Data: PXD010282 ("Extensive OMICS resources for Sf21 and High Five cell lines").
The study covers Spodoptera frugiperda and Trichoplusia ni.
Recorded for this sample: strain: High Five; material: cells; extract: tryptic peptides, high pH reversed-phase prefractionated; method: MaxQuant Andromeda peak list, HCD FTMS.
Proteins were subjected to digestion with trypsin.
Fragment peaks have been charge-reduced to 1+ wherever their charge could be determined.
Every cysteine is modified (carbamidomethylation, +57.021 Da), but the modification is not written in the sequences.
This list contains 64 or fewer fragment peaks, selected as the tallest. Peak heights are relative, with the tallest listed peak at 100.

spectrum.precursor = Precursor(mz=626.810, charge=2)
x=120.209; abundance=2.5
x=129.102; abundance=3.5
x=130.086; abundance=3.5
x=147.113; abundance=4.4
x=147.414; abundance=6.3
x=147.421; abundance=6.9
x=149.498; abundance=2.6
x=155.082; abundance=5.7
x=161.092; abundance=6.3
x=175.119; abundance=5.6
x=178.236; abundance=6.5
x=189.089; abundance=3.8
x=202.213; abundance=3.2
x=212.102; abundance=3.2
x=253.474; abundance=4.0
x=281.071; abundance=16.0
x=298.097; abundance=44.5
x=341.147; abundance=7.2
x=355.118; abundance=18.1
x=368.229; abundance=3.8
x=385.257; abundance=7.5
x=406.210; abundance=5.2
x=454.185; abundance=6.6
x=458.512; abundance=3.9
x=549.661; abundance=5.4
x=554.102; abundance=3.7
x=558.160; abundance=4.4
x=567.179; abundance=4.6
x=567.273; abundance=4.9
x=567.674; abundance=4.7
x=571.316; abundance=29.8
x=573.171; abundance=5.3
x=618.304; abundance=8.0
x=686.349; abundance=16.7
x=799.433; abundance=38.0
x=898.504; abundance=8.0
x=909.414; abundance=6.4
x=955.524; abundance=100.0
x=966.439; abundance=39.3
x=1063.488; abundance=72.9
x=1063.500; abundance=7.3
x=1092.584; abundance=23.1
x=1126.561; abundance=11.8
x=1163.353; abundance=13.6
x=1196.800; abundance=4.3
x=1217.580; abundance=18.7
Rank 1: CHGVIDGEPLR (99%)
Mods: only the fixed ones; Molecular formula: C52H85N17O17S; Bonds covered: 8 of 10; Residues whose order the peaks leave open: G7-E8, P9-L10
Ion assignments: 955.52 = y9 | 298.10 = b2 | 799.43 = y7 | 571.32 = y5 | 1092.58 = y10 | 355.12 = b3 | 686.35 = y6 | 618.30 = prec-NH3++ | 898.50 = y8 | 385.26 = y3 | 454.19 = b4 | 175.12 = y1 | 567.27 = b5 | 368.23 = y3-NH3